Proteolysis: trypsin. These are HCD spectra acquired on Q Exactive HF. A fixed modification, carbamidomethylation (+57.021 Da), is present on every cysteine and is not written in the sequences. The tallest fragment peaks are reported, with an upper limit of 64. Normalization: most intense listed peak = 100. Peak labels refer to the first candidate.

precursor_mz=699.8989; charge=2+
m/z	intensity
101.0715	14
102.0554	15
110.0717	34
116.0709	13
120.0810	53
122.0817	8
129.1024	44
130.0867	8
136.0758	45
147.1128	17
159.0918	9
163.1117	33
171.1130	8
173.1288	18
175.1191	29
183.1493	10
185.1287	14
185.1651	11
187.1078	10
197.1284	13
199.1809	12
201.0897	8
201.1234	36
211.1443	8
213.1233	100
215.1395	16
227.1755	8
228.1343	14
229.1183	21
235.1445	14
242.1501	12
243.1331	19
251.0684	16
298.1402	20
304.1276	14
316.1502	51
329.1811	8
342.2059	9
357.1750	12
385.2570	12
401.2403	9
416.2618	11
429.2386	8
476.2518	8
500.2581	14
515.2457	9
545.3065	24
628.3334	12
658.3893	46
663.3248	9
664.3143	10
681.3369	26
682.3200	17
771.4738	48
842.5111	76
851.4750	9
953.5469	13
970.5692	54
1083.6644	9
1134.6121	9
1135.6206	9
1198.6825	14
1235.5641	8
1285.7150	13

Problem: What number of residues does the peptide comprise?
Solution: Length: 12 residues.

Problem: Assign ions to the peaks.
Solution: 101.07 imm Q; 102.06 imm E; 173.13 a2; 175.12 y1; 201.12 b2; 298.14 b3-H2O; 316.15 b3; 357.18 int(DLQ); 401.24 a4; 416.26 y3; 429.24 b4; 545.31 y4; 628.33 b6; 658.39 y5; 771.47 y6; 842.51 y7; 953.55 y8-NH3; 970.57 y8; 1198.68 y10; 1285.72 y11

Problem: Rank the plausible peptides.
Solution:
#1 ISDLQAIIEQLR, confident

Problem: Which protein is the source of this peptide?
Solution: Uncharacterized protein (pdam_00001020, A0A3M6T680, Pocillopora damicornis), residues 1687 to 1698; the same sequence is also encoded elsewhere (other genes: 1).

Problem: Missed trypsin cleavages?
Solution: The peptide contains none.